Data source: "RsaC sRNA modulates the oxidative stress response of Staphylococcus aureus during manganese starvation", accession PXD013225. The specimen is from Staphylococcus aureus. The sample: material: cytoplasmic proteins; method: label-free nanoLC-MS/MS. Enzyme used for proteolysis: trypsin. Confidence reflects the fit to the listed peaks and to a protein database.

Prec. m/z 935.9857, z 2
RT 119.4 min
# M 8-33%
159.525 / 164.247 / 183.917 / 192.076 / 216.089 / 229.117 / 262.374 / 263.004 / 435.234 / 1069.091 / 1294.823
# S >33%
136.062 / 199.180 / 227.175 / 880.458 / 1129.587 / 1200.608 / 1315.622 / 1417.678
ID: LLVETDAPYLSPHPYR, probability 90%
Molecular formula: C87H131N21O25; Calculated mass: 1869.9625 Da; Backbone bonds with an ion: 5 of 15
Explained peaks:
  199.180 a2+
  227.175 b2+
  229.117 int VE
  435.234 y3+
  1129.587 y9+
  1200.608 y10+
  1315.622 y11+